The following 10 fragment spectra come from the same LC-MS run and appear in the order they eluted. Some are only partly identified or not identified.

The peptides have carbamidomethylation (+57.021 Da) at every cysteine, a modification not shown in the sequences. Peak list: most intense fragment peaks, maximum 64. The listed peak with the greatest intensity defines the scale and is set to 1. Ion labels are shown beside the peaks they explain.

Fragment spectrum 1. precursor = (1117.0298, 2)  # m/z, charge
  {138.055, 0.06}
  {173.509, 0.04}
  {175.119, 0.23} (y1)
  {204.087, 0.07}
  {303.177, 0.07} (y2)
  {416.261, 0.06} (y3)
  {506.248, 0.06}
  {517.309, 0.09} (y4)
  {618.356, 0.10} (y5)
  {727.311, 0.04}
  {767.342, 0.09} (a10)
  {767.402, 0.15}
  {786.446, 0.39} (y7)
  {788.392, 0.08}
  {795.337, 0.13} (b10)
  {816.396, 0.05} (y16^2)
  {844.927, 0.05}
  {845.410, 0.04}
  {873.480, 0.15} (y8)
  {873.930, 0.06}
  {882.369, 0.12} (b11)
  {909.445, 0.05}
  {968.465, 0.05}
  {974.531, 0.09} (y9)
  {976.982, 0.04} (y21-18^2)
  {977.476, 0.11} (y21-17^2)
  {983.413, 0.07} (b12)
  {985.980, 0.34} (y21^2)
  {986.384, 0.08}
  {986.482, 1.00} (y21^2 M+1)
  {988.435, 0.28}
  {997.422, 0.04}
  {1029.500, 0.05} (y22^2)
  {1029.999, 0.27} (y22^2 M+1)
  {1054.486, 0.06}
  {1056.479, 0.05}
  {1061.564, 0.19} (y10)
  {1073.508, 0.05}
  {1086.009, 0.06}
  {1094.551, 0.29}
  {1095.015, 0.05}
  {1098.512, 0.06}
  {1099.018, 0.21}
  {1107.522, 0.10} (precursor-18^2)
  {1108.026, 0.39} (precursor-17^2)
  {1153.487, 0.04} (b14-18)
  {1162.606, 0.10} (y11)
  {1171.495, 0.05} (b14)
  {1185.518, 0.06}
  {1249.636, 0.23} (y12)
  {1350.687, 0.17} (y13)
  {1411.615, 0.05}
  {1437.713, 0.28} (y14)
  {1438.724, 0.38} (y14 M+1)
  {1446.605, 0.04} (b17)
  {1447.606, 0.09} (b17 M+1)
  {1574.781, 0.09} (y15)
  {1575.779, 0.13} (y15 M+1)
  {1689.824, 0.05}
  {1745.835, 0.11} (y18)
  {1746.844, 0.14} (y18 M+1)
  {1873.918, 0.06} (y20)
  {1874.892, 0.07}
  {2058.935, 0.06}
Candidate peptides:
1. SSSPGAGGGHSTSTSTSPATTLQR picked at isotope +1 [99%]
Calculated mass: 2231.0414 Da; Share of listed intensity explained: 73%

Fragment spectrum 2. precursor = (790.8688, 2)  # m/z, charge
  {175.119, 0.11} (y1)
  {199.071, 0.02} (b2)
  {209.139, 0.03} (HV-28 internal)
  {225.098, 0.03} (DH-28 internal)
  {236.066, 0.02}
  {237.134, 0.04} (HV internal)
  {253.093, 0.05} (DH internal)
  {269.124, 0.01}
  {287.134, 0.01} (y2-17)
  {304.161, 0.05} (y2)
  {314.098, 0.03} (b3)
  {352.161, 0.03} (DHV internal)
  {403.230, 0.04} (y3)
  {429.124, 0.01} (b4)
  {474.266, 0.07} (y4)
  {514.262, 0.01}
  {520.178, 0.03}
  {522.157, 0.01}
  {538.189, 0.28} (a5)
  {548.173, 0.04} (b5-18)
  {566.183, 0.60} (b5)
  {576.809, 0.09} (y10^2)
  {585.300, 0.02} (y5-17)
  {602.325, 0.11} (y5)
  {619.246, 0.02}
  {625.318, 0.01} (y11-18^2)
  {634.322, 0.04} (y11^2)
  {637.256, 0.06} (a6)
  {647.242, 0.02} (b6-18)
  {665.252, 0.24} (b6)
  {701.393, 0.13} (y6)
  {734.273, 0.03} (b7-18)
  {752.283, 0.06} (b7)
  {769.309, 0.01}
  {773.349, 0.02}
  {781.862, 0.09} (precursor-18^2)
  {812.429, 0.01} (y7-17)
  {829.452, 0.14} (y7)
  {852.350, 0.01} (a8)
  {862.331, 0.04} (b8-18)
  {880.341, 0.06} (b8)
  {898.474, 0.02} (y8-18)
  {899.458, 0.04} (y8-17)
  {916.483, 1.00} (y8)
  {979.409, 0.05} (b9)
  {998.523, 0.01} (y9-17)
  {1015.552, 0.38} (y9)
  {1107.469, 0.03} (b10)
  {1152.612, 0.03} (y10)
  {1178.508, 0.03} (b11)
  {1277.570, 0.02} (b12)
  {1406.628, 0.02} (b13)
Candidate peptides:
1. TN(-nh3)DDHVSQVQAVER [75%]
2. another sequence or form [25%]

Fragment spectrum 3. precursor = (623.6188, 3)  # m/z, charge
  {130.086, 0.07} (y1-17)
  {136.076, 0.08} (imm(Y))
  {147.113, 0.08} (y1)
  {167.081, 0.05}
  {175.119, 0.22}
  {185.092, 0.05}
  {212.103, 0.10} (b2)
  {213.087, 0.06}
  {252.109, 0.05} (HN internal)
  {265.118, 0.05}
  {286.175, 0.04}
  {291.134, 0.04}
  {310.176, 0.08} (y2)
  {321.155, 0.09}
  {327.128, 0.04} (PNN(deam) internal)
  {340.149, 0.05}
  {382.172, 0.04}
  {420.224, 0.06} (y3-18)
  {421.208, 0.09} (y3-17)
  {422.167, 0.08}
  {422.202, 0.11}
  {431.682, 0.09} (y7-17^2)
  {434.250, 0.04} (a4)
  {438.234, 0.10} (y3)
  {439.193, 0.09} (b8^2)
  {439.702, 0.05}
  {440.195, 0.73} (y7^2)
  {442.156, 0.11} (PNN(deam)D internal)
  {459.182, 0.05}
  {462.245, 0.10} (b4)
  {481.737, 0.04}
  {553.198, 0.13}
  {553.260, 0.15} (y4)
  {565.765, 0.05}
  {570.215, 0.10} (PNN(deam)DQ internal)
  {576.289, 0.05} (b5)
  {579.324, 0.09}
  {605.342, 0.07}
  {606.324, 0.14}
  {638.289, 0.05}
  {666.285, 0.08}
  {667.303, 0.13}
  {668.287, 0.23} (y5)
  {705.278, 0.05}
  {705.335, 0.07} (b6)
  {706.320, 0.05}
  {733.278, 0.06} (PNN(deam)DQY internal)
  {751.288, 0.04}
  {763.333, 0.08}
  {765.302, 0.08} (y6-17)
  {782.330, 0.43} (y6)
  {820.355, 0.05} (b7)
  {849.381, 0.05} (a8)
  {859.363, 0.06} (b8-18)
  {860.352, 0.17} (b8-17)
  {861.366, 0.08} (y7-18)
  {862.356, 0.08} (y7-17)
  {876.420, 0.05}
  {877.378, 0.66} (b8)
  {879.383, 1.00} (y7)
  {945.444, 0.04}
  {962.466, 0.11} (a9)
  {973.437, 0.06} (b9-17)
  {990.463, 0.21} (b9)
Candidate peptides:
1. NPLHNEDGLPNN(deam)DQYK [70%]
2. NPLHNEDGLPN(deam)NDQYK [30%]

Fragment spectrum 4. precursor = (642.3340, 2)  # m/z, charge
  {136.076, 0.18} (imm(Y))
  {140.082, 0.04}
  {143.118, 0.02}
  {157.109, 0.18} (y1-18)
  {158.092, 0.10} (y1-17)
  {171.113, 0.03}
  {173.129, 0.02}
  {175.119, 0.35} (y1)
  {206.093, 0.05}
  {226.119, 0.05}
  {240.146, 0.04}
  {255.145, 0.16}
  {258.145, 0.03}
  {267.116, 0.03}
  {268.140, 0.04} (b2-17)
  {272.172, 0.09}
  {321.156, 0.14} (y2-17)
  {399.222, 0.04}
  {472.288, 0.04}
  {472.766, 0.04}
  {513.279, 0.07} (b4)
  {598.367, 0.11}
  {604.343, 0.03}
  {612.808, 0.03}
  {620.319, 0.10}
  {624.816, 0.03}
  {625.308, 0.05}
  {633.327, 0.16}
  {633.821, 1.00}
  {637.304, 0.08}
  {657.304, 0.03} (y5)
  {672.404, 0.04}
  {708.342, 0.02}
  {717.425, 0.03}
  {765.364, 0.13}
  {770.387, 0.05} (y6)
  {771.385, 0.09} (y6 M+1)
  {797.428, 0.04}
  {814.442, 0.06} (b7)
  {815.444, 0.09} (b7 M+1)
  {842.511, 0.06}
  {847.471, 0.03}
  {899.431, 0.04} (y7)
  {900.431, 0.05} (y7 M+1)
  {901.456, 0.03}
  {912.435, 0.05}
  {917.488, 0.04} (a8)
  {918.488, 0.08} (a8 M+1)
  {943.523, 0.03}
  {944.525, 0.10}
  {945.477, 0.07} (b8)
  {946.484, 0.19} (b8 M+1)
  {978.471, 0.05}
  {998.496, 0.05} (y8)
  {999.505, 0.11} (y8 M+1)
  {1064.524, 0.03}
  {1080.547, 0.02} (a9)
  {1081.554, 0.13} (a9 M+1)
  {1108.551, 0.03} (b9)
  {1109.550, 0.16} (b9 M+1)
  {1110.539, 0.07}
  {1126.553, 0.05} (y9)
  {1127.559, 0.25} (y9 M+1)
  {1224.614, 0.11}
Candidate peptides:
1. RQVELSTMYR picked at isotope +1 [99%]
Calculated mass: 1281.6500 Da; Share of listed intensity explained: 46%

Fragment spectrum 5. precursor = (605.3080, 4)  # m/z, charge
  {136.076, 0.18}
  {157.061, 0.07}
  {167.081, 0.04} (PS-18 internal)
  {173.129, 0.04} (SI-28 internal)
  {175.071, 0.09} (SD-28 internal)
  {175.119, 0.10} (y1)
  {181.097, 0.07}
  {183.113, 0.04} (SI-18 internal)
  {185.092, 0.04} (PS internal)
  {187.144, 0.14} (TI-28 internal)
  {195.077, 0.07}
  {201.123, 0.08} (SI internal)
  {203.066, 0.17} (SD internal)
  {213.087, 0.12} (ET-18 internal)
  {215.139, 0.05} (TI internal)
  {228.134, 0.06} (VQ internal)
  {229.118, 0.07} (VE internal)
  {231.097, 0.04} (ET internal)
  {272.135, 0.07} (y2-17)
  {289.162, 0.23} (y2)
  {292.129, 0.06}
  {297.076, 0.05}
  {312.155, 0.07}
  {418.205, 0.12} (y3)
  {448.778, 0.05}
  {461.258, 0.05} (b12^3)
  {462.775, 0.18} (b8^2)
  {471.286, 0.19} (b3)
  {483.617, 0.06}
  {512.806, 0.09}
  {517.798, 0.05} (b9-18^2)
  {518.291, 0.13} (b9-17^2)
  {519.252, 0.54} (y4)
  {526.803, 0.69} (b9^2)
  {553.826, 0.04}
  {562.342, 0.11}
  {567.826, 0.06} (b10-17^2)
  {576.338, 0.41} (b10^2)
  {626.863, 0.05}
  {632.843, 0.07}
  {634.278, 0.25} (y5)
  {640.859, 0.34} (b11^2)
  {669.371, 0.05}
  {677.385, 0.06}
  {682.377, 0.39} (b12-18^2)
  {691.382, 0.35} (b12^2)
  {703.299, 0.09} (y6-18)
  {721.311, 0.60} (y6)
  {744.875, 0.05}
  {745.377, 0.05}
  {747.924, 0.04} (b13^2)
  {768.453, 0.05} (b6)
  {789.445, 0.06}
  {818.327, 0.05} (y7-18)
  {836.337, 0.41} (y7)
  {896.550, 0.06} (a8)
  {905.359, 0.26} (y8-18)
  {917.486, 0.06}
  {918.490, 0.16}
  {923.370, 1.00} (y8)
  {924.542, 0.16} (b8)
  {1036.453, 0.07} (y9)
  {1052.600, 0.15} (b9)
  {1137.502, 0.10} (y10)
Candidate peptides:
1. KWRPSIGVQVETISDSDTENR picked at isotope +1 [99%]
Calculated mass: 2416.1983 Da; Share of listed intensity explained: 84%

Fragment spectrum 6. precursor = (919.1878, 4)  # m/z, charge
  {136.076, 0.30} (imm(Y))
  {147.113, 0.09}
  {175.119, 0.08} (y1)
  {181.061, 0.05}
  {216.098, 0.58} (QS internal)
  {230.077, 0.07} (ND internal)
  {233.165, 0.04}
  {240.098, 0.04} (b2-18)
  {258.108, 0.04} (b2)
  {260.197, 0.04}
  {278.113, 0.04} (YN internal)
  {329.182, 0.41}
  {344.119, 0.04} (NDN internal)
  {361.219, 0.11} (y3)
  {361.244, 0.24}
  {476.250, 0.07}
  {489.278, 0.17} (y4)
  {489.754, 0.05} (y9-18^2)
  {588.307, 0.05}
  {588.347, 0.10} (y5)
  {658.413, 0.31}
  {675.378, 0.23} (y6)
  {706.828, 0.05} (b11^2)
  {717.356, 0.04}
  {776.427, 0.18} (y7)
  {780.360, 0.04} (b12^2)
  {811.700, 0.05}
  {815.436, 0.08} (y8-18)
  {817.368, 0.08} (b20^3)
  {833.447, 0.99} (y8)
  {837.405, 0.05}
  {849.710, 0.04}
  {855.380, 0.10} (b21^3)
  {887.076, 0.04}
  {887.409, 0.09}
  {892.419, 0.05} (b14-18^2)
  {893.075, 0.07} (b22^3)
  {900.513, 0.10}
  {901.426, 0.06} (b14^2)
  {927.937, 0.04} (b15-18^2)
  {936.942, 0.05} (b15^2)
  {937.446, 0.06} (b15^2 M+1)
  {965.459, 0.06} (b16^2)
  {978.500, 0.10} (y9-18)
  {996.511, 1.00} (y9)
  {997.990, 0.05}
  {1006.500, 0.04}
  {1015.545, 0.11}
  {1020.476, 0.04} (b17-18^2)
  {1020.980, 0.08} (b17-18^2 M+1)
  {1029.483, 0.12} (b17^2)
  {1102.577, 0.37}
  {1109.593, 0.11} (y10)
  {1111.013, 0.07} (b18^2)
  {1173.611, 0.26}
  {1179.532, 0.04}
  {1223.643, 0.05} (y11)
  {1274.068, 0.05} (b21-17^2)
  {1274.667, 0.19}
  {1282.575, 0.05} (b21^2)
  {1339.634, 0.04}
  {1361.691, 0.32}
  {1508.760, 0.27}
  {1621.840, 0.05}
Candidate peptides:
1. EQM(ox)EKDIQEHKFIEAGQYNDNLYGTSVQSVR picked at isotope +1 [98%]
Calculated mass: 3671.7162 Da; Share of listed intensity explained: 61%

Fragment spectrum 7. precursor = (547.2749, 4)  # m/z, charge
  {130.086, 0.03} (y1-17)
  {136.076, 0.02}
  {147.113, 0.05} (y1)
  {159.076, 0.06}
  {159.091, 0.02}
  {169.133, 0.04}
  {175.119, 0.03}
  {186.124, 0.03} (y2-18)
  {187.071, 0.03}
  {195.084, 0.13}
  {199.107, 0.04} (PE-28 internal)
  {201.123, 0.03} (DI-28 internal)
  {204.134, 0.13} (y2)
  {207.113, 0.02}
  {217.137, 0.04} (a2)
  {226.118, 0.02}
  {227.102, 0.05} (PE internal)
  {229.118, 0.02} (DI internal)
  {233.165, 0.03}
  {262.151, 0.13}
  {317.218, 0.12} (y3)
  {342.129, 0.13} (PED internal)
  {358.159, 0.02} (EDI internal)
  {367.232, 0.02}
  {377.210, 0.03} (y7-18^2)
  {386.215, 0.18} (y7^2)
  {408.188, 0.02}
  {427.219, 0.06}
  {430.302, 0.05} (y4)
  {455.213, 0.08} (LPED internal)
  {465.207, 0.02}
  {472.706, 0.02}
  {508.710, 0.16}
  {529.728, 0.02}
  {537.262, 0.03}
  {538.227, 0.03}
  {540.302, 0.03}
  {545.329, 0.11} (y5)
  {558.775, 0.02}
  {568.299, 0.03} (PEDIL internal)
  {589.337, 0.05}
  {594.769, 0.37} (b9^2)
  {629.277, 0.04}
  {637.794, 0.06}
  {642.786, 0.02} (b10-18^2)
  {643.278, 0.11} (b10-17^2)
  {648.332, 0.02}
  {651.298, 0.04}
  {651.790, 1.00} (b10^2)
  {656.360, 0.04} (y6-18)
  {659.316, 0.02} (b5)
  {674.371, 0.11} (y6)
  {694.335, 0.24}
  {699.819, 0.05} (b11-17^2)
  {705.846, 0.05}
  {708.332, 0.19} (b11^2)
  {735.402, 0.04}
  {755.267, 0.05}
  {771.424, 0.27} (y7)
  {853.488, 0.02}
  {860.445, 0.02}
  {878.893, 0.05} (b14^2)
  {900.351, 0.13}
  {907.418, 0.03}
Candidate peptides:
1. LMEREEREN(deam)NLPEDILGK [90%]
2. LMEREERENN(deam)LPEDILGK [5%]
Calculated mass: 2185.0685 Da; Share of listed intensity explained: 66%

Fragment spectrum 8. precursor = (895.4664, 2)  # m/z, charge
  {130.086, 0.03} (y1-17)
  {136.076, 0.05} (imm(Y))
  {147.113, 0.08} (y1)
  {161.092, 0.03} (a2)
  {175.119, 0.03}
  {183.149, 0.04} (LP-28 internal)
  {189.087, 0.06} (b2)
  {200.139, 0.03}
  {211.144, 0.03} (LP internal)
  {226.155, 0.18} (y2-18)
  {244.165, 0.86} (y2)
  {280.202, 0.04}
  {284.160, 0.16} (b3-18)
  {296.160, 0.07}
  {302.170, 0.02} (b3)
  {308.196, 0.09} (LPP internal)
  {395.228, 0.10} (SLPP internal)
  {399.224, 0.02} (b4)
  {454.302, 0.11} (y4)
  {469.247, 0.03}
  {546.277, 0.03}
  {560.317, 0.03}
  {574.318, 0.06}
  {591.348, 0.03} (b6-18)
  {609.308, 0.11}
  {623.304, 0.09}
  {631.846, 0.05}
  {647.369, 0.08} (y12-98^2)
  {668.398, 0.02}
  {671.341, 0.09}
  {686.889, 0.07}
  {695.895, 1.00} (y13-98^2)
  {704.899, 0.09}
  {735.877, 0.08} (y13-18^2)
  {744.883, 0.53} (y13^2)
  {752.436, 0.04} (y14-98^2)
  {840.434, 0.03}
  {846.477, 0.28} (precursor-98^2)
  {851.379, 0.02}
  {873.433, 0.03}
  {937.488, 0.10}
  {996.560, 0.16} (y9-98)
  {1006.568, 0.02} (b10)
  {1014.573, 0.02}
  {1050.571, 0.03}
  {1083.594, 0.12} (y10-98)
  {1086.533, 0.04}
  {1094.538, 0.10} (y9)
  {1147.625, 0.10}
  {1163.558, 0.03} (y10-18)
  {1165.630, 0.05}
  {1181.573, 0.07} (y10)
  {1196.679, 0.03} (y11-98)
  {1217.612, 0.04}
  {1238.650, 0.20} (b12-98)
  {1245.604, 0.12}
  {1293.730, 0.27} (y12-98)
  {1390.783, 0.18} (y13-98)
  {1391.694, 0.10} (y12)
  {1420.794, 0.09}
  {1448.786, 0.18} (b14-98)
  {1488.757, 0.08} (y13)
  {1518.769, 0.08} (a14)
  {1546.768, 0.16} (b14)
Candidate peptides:
1. TSLPPISPGRYS(ph)PIPK [98%]
Calculated mass: 1788.9175 Da; Share of listed intensity explained: 79%

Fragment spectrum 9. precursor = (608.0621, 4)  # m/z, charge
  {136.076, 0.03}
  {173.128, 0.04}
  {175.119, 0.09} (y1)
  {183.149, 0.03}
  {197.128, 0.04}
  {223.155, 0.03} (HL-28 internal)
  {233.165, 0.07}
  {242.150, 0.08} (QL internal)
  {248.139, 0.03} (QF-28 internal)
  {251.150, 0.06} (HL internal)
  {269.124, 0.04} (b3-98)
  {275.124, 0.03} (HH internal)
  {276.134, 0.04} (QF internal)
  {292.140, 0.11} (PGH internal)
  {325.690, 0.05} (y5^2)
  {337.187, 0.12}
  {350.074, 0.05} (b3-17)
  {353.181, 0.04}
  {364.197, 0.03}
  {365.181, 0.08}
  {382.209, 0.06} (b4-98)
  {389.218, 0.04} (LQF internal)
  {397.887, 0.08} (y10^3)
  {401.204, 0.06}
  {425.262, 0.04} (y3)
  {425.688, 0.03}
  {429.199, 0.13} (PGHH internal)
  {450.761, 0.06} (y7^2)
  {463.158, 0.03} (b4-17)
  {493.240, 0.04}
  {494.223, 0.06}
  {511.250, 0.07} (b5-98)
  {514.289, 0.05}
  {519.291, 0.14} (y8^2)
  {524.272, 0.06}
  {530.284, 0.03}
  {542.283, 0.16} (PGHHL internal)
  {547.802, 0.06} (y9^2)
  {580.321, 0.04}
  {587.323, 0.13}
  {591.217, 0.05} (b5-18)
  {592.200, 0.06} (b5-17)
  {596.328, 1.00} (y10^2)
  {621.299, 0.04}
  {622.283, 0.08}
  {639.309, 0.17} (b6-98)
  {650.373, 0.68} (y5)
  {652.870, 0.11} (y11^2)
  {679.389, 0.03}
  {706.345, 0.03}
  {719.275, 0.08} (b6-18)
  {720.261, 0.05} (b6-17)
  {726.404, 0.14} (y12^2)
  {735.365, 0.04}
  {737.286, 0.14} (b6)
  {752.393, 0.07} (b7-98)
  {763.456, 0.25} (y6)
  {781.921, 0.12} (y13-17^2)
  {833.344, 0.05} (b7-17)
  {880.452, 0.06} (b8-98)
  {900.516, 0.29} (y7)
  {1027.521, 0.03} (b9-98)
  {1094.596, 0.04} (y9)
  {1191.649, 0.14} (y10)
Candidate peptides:
1. QGT(ph)LEQLQFIPGHHLPQHLR [95%]
Calculated mass: 2428.2165 Da; Share of listed intensity explained: 80%

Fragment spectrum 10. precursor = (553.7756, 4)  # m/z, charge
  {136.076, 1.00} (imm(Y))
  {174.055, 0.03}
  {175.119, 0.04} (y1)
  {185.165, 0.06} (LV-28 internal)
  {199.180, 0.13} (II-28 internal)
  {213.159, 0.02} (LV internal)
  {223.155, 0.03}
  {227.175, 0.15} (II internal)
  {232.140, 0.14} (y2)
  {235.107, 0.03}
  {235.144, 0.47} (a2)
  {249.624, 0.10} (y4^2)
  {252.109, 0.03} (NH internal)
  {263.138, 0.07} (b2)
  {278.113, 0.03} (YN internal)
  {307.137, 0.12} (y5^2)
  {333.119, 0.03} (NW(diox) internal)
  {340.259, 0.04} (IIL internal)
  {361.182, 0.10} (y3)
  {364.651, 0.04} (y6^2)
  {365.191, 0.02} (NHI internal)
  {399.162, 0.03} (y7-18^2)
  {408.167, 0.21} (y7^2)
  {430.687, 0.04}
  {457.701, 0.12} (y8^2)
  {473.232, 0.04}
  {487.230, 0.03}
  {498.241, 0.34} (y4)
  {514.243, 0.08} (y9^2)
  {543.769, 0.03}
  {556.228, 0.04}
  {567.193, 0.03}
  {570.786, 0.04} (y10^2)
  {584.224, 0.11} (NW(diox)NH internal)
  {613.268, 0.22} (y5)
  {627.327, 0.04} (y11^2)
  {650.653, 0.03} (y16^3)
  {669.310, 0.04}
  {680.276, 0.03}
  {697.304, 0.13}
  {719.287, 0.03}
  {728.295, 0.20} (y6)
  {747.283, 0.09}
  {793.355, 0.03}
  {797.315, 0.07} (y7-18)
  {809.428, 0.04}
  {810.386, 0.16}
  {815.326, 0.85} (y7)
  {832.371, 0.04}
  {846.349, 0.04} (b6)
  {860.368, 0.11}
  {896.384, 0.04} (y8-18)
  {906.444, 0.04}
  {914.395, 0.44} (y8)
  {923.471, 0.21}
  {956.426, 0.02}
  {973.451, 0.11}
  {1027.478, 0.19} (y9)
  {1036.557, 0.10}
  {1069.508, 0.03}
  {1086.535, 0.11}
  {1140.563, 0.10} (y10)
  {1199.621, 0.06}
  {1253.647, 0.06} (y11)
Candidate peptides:
1. VYNW(diox)NHIILLVSDDHEGR [85%]
2. another sequence or form [15%]
Calculated mass: 2211.0709 Da; Share of listed intensity explained: 78%

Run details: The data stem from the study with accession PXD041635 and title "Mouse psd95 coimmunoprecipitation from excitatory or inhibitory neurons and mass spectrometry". Sampled organism(s): Mus musculus. Sample conditions: genotype: PSD95-GFP knock-in, Cre in CaMKII excitatory neurons; neuron type: excitatory; extract: GFP nanobody pull-down of PSD95 complexes. Cleavage enzyme: trypsin. These are HCD spectra acquired on LTQ.